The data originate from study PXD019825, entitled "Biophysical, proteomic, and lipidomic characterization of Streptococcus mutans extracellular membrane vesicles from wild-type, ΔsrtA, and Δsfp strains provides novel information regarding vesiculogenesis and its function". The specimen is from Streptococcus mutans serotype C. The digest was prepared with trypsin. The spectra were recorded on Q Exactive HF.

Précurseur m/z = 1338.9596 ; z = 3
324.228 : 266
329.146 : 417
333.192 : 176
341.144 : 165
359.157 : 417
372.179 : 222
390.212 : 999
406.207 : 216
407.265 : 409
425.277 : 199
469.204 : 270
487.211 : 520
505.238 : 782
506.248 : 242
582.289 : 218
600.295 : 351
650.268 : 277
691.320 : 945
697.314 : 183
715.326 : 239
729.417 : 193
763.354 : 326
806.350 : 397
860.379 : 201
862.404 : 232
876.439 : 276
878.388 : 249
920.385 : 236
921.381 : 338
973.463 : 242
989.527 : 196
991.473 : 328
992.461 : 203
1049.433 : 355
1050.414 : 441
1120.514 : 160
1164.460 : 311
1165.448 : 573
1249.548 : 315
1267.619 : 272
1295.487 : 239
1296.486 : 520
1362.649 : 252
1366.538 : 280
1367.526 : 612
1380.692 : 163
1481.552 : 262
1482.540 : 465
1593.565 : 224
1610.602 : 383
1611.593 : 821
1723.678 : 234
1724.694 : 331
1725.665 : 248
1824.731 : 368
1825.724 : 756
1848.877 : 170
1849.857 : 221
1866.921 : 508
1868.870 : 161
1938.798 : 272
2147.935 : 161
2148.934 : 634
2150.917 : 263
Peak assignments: 333.192 y2, 390.212 y3, 505.238 y4, 691.320 y5, 806.350 y6, 921.381 y7, 1050.414 y8, 1165.448 y9, 1296.486 y10, 1367.526 y11, 1482.540 y12, 1611.593 y13, 1724.694 y14, 1825.724 y15, 1938.798 y16, 2148.934 y18, 359.157 b4, 487.211 b5, 600.295 b6, 715.326 b7, 878.388 b8, 991.473 b9, 1120.514 b10, 1249.548 b11, 1362.649 b12, 1866.921 b16, 1593.565 y13-H2O, 341.144 b4-H2O, 469.204 b5-H2O, 582.289 b6-H2O, 697.314 b7-H2O, 860.379 b8-H2O, 973.463 b9-H2O, 1848.877 b16-H2O, 1849.857 b16-NH3, 324.228 int PII, 329.146 int AEQ, 372.179 int IEE, 406.207 int NKY, 425.277 int PIIT
Candidates, best first: {"SAAEQIDYIEELVNKYPIITIEDAMDEN[+0.9840]DWDGWK": 0.90}
Molecular formula: C179H264N40O63S; Error: +4.1 ppm; Share of listed intensity explained: 71%; Backbone bonds with an ion: 25 of 33; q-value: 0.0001; Species: Streptococcus mutans; Precursor neutral mass: 4013.857 Da; Stretches of unproven order: S1-E4, V13-Y16, P17-I18, W33-K34